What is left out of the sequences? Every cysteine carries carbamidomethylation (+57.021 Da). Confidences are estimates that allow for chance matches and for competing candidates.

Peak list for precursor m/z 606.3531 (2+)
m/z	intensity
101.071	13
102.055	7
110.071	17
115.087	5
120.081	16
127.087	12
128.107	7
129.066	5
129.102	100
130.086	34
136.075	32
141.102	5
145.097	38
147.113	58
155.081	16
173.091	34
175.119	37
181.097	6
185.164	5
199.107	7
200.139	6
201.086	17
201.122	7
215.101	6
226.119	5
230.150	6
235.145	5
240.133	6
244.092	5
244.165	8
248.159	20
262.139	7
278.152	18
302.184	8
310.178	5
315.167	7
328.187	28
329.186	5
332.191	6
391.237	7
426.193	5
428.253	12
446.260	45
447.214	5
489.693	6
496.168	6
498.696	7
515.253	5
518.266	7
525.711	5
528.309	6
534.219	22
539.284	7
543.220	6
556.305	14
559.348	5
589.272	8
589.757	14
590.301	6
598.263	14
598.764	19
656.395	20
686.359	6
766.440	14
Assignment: KADQLPLPTTK
Confidence: almost certain, 99%
Competing matches: none
Mods: none
Calculated monoisotopic mass: 1210.6921 Da
Mass error: -0.4 ppm
Explained intensity: 41%
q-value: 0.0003
Protein: peptidylprolyl isomerase (PTTT1_LOCUS20880, A0A8J9S4F8)
Protein positions: 212-222
Protein's organism: Phaeodactylum tricornutum
Neutral mass: 1210.692 Da
Residues the ladder does not order: K1-A2, Q4-L5, P8-T9
Annotation:
- Imm-Q, 101.071
- y1-18, 129.102
- y1-17, 130.086
- y1, 147.113
- b2, 200.139
- y2-18, 230.150
- y2, 248.159
- b3, 315.167
- b4-17, 426.193
- y4-18, 428.253
- y4, 446.260
- a5, 528.309
- b5-17, 539.284
- b5, 556.305
- y5, 559.348
- y6, 656.395
- b7, 766.440

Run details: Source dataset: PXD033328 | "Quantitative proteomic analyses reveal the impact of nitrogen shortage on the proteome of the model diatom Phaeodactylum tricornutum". The sample was taken from Phaeodactylum tricornutum. Recorded for this sample: strain: Pt1 CCMP2561; material: cells; time: 7 days. The peptides result from digestion with trypsin. Instrument used: Q Exactive HF. Fragmentation used: HCD.